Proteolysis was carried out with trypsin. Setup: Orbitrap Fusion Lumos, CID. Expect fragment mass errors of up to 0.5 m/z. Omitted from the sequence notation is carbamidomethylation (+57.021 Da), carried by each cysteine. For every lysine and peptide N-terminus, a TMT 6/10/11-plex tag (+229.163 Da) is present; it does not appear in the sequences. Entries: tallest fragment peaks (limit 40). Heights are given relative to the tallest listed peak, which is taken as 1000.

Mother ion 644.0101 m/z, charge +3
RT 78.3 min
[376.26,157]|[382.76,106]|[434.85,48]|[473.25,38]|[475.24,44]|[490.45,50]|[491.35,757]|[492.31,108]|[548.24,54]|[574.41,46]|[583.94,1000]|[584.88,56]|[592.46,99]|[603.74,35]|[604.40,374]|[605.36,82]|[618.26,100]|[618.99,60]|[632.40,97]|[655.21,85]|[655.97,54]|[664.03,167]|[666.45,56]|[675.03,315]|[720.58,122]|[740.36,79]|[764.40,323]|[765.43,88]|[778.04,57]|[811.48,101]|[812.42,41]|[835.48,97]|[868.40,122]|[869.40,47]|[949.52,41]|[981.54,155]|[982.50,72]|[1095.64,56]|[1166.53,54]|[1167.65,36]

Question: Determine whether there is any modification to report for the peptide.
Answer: No, none.

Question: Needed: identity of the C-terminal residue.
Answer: Residue: lysine (K).

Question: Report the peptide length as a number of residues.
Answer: Residue count: 13.

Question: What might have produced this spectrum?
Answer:
#1 YEFAAGLNACLDK: 0.99

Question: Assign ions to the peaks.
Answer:
| m/z | ion |
|---|---|
| 376.26 | y1+ |
| 382.76 | y4++ |
| 434.85 | b6++ |
| 473.25 | y2-H2O+ |
| 475.24 | y6++ |
| 491.35 | y2+ |
| 492.31 | y2+ iso1 |
| 548.24 | b8++ |
| 583.94 | b9++ |
| 604.40 | y3+ |
| 605.36 | y3+ iso1 |
| 664.03 | b10++ |
| 720.58 | b11++ |
| 740.36 | b4+ |
| 764.40 | y4+ |
| 765.43 | y4+ iso1 |
| 778.04 | b12++ |
| 811.48 | b5+ |
| 812.42 | b5+ iso1 |
| 835.48 | y5+ |
| 868.40 | b6+ |
| 869.40 | b6+ iso1 |
| 949.52 | y6+ |
| 981.54 | b7+ |
| 982.50 | b7+ iso1 |
| 1095.64 | b8+ |
| 1166.53 | b9+ |
| 1167.65 | b9+ iso1 |